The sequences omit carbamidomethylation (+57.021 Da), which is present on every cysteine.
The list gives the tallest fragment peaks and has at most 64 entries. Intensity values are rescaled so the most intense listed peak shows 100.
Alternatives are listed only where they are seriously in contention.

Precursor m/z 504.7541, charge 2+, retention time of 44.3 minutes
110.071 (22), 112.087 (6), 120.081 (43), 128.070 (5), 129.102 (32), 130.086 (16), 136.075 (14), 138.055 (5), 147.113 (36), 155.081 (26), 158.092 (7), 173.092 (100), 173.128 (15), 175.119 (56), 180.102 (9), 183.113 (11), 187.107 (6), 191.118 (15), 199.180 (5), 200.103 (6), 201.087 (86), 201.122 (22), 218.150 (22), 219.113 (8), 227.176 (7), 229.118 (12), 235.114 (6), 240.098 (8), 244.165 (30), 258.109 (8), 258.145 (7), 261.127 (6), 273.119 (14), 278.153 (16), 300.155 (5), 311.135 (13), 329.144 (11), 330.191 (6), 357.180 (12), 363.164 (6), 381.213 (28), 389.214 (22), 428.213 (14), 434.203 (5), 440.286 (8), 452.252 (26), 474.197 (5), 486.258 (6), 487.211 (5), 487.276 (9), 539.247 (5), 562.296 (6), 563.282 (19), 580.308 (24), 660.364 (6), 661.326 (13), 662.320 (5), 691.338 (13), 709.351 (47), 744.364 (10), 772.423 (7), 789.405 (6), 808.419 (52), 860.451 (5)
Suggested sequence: AEVEQAYAK [near certain, 99%]
Modifications: none | Chemical formula: C44H69N11O16 | Monoisotopic mass: 1007.4924 Da | Precursor mass error: +1.3 ppm | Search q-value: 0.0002 | Source protein: Cdc42-interacting protein 4 (Trip10, Q8CJ53) | Measured neutral mass: 1007.494 Da | Order not fixed by the main ion series: A1-E2
Identified fragments:
147.113 → y1
218.150 → y2
381.213 → y3
452.252 → y4
580.308 → y5
709.351 → y6
808.419 → y7
201.087 → b2
300.155 → b3
129.102 → y1-H2O
130.086 → y1-NH3
201.122 → y2-NH3
563.282 → y5-NH3
691.338 → y6-H2O
539.247 → b5-H2O
173.092 → a2
200.103 → internal-QA
229.118 → internal-EV
240.098 → internal-EQ-H2O
258.109 → internal-EQ
311.135 → internal-EQA-H2O
329.144 → internal-EQA
363.164 → internal-QAY
428.213 → internal-VEQA
434.203 → internal-QAYA
136.075 → imm Y

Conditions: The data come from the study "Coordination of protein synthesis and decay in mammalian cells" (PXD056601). The biological material was derived from Mus musculus. Proteins were proteolysed with trypsin. Setup: Orbitrap Exploris 480, HCD.